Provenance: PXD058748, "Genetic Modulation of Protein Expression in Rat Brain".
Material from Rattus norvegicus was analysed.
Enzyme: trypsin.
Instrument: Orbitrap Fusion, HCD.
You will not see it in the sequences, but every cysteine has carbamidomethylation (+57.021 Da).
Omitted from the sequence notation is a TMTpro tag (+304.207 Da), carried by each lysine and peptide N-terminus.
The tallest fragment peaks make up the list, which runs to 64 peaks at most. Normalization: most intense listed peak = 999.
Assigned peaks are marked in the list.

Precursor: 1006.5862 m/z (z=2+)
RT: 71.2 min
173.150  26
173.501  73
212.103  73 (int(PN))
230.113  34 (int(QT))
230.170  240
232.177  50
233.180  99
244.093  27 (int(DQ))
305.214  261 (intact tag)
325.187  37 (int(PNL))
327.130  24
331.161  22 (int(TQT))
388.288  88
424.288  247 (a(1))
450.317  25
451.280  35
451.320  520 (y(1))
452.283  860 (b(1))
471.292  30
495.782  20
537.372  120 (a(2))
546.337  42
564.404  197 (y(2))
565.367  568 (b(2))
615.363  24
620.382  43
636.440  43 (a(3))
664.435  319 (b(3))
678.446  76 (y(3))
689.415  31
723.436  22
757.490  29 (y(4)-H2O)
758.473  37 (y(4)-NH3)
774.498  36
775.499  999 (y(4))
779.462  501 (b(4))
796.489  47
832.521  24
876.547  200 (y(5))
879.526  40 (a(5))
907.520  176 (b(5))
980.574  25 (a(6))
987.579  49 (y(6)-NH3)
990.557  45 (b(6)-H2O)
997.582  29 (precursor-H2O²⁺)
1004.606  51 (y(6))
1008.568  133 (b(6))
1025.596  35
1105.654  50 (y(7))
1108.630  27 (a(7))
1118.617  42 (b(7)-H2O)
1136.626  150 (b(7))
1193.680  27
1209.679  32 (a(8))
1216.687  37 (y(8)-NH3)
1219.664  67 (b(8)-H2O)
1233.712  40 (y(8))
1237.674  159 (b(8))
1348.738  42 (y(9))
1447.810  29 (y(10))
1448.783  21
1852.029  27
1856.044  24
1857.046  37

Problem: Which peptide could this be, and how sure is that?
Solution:
1. FIVDQTQTPNLK | high

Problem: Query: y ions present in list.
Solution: y1, y2, y3, y4, y5, y6, y7, y8, y9 and y10.